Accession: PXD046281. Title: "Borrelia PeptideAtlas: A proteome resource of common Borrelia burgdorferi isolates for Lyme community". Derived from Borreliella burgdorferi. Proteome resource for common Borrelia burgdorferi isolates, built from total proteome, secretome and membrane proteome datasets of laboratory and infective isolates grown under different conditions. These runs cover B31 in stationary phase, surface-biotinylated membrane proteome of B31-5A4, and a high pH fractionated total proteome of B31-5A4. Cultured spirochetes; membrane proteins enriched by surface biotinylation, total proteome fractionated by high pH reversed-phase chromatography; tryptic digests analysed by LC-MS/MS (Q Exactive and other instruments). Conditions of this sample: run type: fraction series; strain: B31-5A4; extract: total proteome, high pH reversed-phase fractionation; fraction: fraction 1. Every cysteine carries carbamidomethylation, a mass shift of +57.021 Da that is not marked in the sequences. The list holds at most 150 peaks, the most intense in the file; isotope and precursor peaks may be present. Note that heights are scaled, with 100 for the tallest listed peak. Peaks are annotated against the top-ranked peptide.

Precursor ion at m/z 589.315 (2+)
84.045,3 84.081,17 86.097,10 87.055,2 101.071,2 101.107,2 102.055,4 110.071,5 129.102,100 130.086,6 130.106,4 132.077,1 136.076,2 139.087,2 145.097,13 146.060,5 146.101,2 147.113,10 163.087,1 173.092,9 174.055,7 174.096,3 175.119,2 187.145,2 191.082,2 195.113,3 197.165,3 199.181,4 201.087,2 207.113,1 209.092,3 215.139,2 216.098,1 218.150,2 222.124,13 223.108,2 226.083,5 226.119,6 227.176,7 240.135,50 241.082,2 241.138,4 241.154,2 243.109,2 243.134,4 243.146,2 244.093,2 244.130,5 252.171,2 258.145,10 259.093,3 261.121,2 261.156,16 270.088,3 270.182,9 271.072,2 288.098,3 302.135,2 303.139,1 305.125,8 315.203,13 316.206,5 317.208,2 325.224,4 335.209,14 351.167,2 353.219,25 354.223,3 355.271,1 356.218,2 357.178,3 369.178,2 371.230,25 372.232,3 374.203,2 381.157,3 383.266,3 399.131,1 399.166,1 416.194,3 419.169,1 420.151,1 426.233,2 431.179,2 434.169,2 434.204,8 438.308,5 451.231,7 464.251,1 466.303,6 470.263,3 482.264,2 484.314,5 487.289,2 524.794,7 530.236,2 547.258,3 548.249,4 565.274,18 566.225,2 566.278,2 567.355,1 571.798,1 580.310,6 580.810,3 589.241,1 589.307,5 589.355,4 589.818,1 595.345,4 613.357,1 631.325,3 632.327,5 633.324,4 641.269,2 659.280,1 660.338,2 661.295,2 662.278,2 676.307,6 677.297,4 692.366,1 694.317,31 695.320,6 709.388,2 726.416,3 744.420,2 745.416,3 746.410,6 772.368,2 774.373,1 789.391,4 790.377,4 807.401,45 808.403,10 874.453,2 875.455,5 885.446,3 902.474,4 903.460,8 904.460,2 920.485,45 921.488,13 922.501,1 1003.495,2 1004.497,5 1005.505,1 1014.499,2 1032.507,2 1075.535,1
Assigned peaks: no assignments
Assignment: not identified
Precursor neutral mass: 1176.615 Da